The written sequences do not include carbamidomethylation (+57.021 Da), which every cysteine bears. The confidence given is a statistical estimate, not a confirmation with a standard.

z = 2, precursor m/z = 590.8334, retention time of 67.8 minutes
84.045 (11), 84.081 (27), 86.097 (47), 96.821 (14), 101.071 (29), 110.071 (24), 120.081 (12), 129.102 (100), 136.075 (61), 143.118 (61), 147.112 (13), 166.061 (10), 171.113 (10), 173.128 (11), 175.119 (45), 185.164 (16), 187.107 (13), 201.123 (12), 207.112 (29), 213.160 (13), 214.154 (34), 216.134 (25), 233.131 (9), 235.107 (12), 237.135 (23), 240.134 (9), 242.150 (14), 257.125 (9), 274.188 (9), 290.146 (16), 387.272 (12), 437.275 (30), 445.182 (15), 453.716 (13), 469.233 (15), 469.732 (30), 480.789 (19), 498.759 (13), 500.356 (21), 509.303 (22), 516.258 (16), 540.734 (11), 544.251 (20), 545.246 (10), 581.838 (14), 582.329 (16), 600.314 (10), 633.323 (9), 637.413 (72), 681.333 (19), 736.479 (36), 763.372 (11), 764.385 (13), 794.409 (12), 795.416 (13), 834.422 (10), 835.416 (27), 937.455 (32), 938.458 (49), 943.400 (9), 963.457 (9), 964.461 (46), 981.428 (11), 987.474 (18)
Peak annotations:
mz,ion
175.12,y1 +R
274.19,y2 +V
387.27,y3 +I
500.36,y4 +L
637.41,y5 +H
736.48,y6 +V
437.28,y7 2+ +H
480.79,y8 2+ +S
509.30,y9 2+ +G
445.18,b4
544.25,b5 +V
516.26,a5
86.10,imm(L/I)
110.07,imm(H)
136.08,imm(Y)
Proposed sequence: YGSHVHLIVR
Certainty: firm, 99%
Mods: none | Formula: C54H85N17O13 | Share of listed intensity explained: 32% | Cleavages seen: 9 of 9 | Measured neutral mass: 1179.652 Da

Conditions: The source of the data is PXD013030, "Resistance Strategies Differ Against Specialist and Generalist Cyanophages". Sample conditions: organism: Synechococcus; treatment: cyanophage infection. The protein sample was treated with trypsin for digestion. Instrument and fragmentation method: Q Exactive, HCD.